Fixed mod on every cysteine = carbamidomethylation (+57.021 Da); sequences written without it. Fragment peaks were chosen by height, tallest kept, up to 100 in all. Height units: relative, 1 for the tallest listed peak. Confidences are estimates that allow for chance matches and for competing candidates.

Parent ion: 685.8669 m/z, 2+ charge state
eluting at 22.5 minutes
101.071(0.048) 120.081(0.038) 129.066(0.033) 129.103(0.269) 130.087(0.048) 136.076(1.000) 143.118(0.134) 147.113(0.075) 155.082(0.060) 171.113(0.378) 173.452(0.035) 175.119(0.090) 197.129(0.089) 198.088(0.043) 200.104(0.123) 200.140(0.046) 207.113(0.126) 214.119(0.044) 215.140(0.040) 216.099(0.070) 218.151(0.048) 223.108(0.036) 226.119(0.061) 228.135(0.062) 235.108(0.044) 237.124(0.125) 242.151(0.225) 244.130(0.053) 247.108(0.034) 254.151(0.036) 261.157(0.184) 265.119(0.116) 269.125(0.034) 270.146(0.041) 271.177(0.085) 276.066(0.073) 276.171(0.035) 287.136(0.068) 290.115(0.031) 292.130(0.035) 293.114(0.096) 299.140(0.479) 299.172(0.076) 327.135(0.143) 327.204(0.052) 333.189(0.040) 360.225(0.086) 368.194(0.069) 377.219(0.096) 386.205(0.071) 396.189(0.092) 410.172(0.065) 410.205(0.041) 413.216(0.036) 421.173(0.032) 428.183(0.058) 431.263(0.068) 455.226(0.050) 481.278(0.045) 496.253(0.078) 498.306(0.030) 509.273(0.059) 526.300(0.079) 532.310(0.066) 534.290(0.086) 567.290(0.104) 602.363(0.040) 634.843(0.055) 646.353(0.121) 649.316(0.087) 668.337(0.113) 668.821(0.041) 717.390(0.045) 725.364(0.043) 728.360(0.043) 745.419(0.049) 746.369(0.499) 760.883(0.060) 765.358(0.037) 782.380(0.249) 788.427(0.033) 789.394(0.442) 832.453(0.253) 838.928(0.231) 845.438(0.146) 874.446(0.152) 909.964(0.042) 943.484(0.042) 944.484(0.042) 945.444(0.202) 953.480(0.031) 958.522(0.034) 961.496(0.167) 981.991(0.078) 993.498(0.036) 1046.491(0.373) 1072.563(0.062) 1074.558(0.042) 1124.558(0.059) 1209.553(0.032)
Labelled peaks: 101.07 is a2, 129.07 is b2, 129.10 is y1-H2O, 130.09 is y1-NH3, 147.11 is y1, 200.10 is b3, 200.14 is y2-H2O, 218.15 is y2, 271.18 is y3-H2O, 299.17 is b4, 396.19 is b5-NH3, 413.22 is b5, 498.31 is a6, 509.27 is b6-NH3, 526.30 is b6, 534.29 is y6, 649.32 is y7, 728.36 is y8-H2O, 746.37 is y8, 845.44 is y9, 958.52 is y10, 1072.56 is y11
Possible peptides:
1) AGAVNIVPN(+0.98)STGAAK: almost certain
Formula: C58H99N17O21; Calculated mass: 1369.7201 Da; Error: -0.7 ppm; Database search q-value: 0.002; Neutral mass: 1369.719 Da; Residues the ladder does not order: A1-G2, S10-A13

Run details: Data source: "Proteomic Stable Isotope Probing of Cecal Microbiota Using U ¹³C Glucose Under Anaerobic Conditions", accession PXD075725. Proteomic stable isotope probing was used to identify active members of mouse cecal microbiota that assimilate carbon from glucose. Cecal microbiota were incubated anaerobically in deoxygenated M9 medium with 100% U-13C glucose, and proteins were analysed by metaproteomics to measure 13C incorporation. Sample details: organism: mouse cecal microbiota; treatment: 100% U-13C glucose labelling; medium: deoxygenated M9 medium with 0.3 g/L sodium thioglycolate; setting: anaerobic incubation. Protease: trypsin. The fragmentation method was HCD, and the measurements were made on Orbitrap Fusion Lumos.